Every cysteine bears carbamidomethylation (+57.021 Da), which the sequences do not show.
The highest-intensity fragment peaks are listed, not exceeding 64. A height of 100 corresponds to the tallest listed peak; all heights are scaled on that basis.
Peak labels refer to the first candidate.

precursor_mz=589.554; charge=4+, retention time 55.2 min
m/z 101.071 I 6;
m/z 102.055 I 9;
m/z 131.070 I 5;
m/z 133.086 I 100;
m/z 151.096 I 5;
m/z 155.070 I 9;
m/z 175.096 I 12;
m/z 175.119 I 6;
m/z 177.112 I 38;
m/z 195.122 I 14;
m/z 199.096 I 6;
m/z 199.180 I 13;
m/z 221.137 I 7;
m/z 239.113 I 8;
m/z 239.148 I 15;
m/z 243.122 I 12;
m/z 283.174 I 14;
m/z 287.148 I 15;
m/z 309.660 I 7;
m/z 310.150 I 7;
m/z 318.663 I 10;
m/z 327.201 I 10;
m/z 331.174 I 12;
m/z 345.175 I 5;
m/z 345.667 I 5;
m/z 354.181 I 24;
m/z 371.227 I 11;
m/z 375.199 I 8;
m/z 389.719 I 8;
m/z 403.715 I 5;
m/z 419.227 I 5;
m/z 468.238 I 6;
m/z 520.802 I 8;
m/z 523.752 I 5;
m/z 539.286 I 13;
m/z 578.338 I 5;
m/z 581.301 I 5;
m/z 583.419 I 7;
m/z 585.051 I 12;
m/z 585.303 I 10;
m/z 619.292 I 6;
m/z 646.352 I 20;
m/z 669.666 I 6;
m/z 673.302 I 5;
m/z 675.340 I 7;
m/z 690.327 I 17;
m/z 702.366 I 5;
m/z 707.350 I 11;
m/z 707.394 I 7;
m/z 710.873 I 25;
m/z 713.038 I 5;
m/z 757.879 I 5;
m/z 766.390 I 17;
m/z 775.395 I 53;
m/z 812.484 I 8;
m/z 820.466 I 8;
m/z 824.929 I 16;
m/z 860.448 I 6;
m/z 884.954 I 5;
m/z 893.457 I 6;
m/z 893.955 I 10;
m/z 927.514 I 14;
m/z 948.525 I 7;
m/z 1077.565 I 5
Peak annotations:
- 175.119: y1 +R
- 578.338: y4 +QFK
- 820.466: y6 +LE
- 948.525: y7 +Q
- 1077.565: y8 +E
- 539.286: y8(2+)
- 646.352: y10(2+) +LT
- 710.873: y11(2+) +E
- 775.395: y12(2+) +E
- 860.448: y14(2+) +AV
- 318.663: b5(2+)
- 707.350: b6 +A
- 354.181: b6(2+)
- 403.715: b7(2+) +V
- 468.238: b8(2+) +E
- 581.301: y9-NH3(2+)
- 702.366: y11-NH3(2+)
- 766.390: y12-H2O(2+)
- 619.292: b5-NH3
- 309.660: b5-H2O(2+)
- 310.150: b5-NH3(2+)
- 690.327: b6-NH3
- 345.175: b6-H2O(2+)
- 345.667: b6-NH3(2+)
- 523.752: b9-H2O(2+)
- 585.051: parent-H2O(4+)
- 585.303: parent-NH3(4+)
- 101.071: imm(Q)
- 102.055: imm(E)
Best match: [+43.0058]-QKHAQAVEELTEQLEQFKR, 99%
Formula: C101H163N31O34
Monoisotopic mass: 2354.1979 Da
Bond coverage: 10 of 18
Precursor neutral mass: 2354.187 Da

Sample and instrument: The sample was obtained from Homo sapiens. Recorded for this sample: clinical group: histologically normal; time: adult; material: lung; extract: SDS-PAGE gel protein fractionation; method: gel fractionation, LTQ Orbitrap Velos; fraction: 07. The proteins underwent trypsin digestion. Fragmentation technique: HCD.